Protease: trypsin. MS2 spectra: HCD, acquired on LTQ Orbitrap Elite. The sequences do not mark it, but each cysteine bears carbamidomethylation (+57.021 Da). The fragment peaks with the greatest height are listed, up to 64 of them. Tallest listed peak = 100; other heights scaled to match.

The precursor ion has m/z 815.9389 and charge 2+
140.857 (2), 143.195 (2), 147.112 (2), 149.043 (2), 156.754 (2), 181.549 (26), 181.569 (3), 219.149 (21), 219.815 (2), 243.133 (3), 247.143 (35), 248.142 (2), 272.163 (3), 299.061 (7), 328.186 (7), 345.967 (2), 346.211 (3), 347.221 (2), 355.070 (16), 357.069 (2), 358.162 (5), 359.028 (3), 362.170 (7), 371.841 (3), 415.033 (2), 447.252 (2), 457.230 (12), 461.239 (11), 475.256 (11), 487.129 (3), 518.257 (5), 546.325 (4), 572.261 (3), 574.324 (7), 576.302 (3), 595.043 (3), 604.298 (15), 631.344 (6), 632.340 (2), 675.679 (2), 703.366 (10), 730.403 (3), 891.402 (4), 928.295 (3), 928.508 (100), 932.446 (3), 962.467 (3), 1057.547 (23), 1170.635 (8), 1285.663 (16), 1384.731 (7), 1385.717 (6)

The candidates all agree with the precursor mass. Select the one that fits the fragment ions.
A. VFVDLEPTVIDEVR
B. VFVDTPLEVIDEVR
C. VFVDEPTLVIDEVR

Best fit: A

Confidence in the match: very strong
Ions assigned:
mz,ion
928.508,y8
247.143,b2
1057.547,y9
219.149,a2
1285.663,y11
457.230,int(VDLE)
461.239,b4
475.256,int(FVDL)
703.366,b6
1170.635,y10
1384.731,y12
328.186,int(VDL)
362.170,int(FVD)
574.324,b5
631.344,y5
358.162,int(DLE)
518.257,y4
546.325,a5
730.403,y6
346.211,b3
243.133,int(LE)